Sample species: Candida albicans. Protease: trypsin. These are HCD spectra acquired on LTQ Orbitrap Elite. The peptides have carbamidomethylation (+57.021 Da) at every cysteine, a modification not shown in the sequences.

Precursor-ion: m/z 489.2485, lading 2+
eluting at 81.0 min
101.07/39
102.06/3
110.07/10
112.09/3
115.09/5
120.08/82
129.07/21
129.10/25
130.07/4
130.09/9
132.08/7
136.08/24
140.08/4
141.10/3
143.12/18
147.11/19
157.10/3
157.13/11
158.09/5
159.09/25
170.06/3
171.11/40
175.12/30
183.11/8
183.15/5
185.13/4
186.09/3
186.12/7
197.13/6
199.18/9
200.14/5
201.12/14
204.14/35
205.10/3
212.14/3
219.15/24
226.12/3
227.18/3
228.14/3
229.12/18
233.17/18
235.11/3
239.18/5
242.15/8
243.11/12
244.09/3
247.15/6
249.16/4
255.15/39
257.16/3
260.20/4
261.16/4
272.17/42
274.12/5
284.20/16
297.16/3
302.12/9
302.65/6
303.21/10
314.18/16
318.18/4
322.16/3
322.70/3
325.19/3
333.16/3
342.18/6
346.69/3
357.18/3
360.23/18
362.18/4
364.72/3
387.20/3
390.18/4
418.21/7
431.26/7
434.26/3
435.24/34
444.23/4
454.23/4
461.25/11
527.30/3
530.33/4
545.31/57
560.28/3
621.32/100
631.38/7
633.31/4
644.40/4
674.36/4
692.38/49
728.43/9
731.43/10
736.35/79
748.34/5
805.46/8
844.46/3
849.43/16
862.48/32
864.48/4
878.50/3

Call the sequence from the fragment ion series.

Given a precursor m/z of 489.2485 and a charge of 2+, the neutral mass equals 976.482 Da.

y-ion series, C-terminus onward, starting at 19.018 (water plus a proton):
y1 175.12: +156.10 = R
y2 272.17: +97.05 = P
y3 435.24: +163.07 = Y
y4 621.32: +186.08 = W
y5 736.35: +115.03 = D
y6 849.43: +113.08 = L/I
Intact peptide (MH+) less the final y ion: 128.06 = a mass that would fit Q, or A + G

b series, N-terminal residue first, counted from a proton (1.007):
b ion 129.07: +128.06 = a mass that would fit Q, or A + G
b ion 242.15: +113.08 = L/I
b ion 357.18: +115.03 = D

Reading, N- to C-terminus: [gap 128.06]LDWYPR (unresolved stretches are given as masses). Leu and Ile weigh the same, so both are written L.

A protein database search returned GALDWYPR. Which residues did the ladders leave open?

Gap 128.06 -> GA (128.059)
Its calculated mass is 976.477 Da, and the precursor gives 976.482.

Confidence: 99%
Fragment assignments: 175.12 y1, 272.17 y2, 435.24 y3, 621.32 y4, 736.35 y5, 849.43 y6, 129.07 b2, 242.15 b3, 357.18 b4, 158.09 y1-NH3, 255.15 y2-NH3, 418.21 y3-NH3, 302.65 y4-NH3²⁺, 101.07 a2, 112.09 immonium R-NH3, 136.08 immonium Y, 159.09 immonium W